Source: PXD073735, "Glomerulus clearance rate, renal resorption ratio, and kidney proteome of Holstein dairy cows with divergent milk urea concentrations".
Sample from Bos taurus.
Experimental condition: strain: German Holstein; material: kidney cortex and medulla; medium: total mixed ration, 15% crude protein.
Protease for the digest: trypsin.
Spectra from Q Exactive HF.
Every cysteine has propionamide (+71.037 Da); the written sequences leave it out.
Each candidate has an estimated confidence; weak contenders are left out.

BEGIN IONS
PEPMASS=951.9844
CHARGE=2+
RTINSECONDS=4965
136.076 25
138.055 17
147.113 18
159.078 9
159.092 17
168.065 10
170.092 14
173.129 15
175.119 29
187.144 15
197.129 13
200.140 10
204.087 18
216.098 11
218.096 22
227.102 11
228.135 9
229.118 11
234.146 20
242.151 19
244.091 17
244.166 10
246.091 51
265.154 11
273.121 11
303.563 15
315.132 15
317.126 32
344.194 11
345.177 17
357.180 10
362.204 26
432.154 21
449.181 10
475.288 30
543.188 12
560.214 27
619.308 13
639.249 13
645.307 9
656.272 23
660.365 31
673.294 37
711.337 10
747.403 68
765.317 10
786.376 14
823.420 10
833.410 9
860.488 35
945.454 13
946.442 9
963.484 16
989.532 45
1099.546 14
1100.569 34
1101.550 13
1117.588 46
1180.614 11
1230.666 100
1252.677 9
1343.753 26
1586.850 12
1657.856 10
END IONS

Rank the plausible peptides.
  NMADQIIQEISGQIQSK - 0.99

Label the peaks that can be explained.
m/z 147.113: y_1
m/z 216.098: int. QS
m/z 218.096: a_2
m/z 234.146: y_2
m/z 242.151: int. QI
m/z 244.091: int. DQ
m/z 246.091: b_2
m/z 273.121: int. SGQ
m/z 315.132: int. ADQ
m/z 317.126: b_3
m/z 344.194: y_3-H2O
m/z 345.177: y_3-NH3
m/z 362.204: y_3
m/z 432.154: b_4
m/z 475.288: y_4
m/z 543.188: b_5-NH3
m/z 560.214: b_5
m/z 656.272: b_6-NH3
m/z 660.365: y_6
m/z 673.294: b_6
m/z 747.403: y_7
m/z 786.376: b_7
m/z 860.488: y_8
m/z 989.532: y_9
m/z 1100.569: y_10-NH3
m/z 1117.588: y_10
m/z 1230.666: y_11
m/z 1343.753: y_12
m/z 1586.850: y_14
m/z 1657.856: y_15

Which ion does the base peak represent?
m/z 1230.666 = y_11; the last 11 residues (IQEISGQIQSK), charge 1+.

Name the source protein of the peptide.
Transketolase (TKT, Q6B855), residues 265 to 281.

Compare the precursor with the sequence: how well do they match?
Error in ppm: +1.4 (calculated m/z 951.9831).